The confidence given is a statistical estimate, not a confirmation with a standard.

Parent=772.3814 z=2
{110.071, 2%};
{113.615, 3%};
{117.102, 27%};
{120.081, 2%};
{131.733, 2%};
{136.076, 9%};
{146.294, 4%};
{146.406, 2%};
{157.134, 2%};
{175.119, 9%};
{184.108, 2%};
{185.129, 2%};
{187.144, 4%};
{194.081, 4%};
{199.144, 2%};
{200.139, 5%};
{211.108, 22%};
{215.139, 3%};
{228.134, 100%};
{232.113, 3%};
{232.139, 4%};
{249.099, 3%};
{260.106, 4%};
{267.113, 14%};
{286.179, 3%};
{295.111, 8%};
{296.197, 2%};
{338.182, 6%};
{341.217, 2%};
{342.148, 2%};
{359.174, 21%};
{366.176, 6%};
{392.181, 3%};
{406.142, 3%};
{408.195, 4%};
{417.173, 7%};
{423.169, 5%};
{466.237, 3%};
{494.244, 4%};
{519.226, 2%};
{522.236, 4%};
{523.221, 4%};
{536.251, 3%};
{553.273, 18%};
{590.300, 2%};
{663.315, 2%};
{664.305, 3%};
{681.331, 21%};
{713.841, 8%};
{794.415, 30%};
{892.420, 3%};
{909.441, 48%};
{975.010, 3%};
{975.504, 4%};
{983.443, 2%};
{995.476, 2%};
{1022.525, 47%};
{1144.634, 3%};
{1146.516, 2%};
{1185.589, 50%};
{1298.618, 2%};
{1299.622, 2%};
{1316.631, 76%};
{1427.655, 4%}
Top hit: VQMYLDIQSQYR (prob. 99%)
Mods: none
Formula: C68H106N18O21S
Monoisotopic mass: 1542.7501 Da
Precursor mass error: -1.2 ppm
Matched intensity: 81%
Cleavages seen: 10 of 11
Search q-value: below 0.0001
Protein match: Extracellular solute-binding protein, family 5 (Pden_1248, A1B1F9)
Order not fixed by the main ion series: V1-Q2
Ion assignments: {"136.08": "immonium Y", "175.12": "y(1)", "200.14": "a(2)", "211.11": "b(2)-NH3", "228.13": "b(2)", "232.11": "internal-QM-CO", "260.11": "internal-QM", "295.11": "internal-MY", "338.18": "y(2)", "342.15": "b(3)-NH3", "359.17": "b(3)", "392.18": "internal-YLD", "408.20": "internal-MYL", "423.17": "internal-QMY", "466.24": "y(3)", "494.24": "a(4)", "522.24": "b(4)", "523.22": "internal-MYLD", "536.25": "y(4)-NH3", "553.27": "y(4)", "663.32": "y(5)-H2O", "664.31": "y(5)-NH3", "681.33": "y(5)", "713.84": "y(11)-H2O^2+", "794.42": "y(6)", "892.42": "y(7)-NH3", "909.44": "y(7)", "1022.53": "y(8)", "1185.59": "y(9)", "1298.62": "y(10)-H2O", "1299.62": "y(10)-H2O iso1", "1316.63": "y(10)", "1427.66": "y(11)-NH3"}

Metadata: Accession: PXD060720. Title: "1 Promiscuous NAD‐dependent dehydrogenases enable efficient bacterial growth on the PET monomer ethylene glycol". The sample comes from Paracoccus denitrificans SD1. The sample: material: cells. Digested with trypsin. Acquired on Orbitrap Exploris 480 with HCD.